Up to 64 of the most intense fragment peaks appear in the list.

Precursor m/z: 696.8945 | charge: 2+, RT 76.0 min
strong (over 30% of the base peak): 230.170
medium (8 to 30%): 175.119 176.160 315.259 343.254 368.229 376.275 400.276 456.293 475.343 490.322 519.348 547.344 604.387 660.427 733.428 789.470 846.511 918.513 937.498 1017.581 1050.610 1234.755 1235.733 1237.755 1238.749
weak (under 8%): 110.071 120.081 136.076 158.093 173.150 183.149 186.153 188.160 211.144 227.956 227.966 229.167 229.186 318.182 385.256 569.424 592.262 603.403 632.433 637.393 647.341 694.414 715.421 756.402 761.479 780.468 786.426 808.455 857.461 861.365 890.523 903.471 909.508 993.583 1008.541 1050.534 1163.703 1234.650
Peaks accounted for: 175.119 = y1 +R | 385.256 = y3 +PI | 456.293 = y4 +A | 756.402 = y7 +GNE | 903.471 = y8 +F | 1050.534 = y9 +F | 343.254 = b1 +(+229.16)-I | 490.322 = b2 +F | 637.393 = b3 +F | 694.414 = b4 +G | 808.455 = b5 +N | 937.498 = b6 +E | 1008.541 = b7 +A | 158.093 = y1-NH3 | 368.229 = y3-NH3 | 315.259 = a1 | 909.508 = a6 | 120.081 = immonium F | 230.170 = cleaved tag
Top hit: (+229.16)-IFFGNEAPIR (very strong, 99%)
Precursor error: -1.4 ppm
Bond coverage: 8 of 9
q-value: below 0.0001
From protein: Muscle-specific protein 300 kDa (Msp300, M9MRD1)
Species: Drosophila melanogaster

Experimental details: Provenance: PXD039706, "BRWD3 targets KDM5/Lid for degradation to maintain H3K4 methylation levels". The sample material stems from Drosophila melanogaster. Recorded for this sample: material: embryos; time: 18-24 h after egg laying; extract: anti-HA immunoprecipitation; mixed conditions: BRWD3-HA IP and Oregon-R control IP, 3 replicates each. The proteins underwent trypsin digestion. Spectra from Orbitrap Fusion, fragmentation method HCD.